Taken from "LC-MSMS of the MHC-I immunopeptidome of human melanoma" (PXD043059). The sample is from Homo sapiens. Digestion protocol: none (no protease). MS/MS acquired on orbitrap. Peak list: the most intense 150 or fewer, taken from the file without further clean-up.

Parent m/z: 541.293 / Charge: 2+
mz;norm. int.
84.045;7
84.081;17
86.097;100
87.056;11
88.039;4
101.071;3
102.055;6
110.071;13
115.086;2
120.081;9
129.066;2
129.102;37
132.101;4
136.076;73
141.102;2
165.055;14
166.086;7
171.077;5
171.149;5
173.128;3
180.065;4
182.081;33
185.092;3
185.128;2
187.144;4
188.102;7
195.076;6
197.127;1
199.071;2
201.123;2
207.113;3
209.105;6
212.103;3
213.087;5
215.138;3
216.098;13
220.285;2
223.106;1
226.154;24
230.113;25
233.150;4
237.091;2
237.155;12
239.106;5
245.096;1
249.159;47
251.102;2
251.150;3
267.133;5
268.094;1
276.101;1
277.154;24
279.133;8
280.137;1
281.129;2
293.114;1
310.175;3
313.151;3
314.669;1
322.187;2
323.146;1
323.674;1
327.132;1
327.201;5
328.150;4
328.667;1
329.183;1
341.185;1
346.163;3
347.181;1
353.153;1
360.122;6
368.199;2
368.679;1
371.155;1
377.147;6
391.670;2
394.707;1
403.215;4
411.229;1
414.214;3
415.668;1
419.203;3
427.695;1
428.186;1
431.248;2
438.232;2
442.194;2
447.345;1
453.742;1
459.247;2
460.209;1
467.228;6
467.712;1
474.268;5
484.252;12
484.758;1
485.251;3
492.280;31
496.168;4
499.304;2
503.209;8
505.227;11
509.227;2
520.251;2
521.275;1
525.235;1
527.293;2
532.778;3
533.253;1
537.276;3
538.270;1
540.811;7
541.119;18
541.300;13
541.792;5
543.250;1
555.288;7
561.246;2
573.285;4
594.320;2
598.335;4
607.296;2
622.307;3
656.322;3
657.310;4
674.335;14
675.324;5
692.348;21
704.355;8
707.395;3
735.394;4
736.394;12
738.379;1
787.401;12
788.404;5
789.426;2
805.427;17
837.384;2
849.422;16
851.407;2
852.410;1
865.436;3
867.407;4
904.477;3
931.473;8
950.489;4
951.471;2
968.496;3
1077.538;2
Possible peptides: {"IYIHAHNTI": 0.99}
Molecular formula: C50H76N14O13
Bond coverage: 8 of 8
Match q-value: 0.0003
Protein: Inhibitor of nuclear factor kappa-B kinase subunit epsilon (IKBKE, Q14164)
Neutral mass: 1080.571 Da
Order not fixed by the main ion series: none
Annotated peaks: 132.101 (y1); 233.150 (y2); 484.252 (y4); 555.288 (y5); 692.348 (y6); 805.427 (y7); 403.215 (y7 2+); 968.496 (y8); 277.154 (b2); 527.293 (b4); 598.335 (b5); 735.394 (b6); 368.199 (b6 2+); 849.422 (b7); 950.489 (b8); 215.138 (y2-H2O); 329.183 (y3-H2O); 467.228 (y4-NH3); 537.276 (y5-H2O); 538.270 (y5-NH3); 674.335 (y6-H2O); 675.324 (y6-NH3); 394.707 (y7-NH3 2+); 951.471 (y8-NH3); 249.159 (a2); 499.304 (a4); 707.395 (a6); 532.778 (precursor-NH3 2+); 188.102 (internal NT-CO); 209.105 (internal HA); 216.098 (internal NT); 251.150 (internal IH); 322.187 (internal IHA); 323.146 (internal AHN); 346.163 (internal HAH); 414.214 (internal YIH); 459.247 (internal IHAH); 485.251 (internal YIHA); 86.097 (immonium L/I); 87.056 (immonium N); 110.071 (immonium H); 136.076 (immonium Y)